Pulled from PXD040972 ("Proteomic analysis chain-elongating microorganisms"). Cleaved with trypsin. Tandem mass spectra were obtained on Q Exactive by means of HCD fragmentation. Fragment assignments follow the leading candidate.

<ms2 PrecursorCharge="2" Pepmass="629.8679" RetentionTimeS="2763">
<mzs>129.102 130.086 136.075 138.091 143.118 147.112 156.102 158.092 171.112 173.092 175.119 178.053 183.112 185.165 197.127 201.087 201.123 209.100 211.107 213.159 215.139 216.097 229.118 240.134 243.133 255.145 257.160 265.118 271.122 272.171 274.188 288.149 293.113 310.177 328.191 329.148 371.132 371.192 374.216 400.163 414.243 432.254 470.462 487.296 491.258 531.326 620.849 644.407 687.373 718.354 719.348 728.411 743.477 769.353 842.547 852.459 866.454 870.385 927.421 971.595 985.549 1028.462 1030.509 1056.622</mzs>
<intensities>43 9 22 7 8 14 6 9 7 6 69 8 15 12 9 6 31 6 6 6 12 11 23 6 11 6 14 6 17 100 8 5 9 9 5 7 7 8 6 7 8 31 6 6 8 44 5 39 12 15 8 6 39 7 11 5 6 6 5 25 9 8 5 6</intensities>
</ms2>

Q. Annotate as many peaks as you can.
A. y1-NH3 at 158.092 | y1 at 175.119 | y2-NH3 at 257.160 | b2-NH3 at 271.122 | y2 at 274.188 | b2 at 288.149 | b3-NH3 at 400.163 | b7++ at 414.243 | y4 at 432.254 | y5 at 531.326 | y6 at 644.407 | b6 at 728.411 | y7 at 743.477 | y8 at 842.547 | y9 at 971.595 | b9 at 985.549

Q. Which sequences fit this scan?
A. MREVVIVSAVR [very high, 99%]

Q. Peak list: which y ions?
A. y1, y2, y4, y5, y6, y7, y8 and y9.

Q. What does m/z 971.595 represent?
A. That's y9 at m/z 971.595, in other words the last 9 residues (EVVIVSAVR), charge 1+.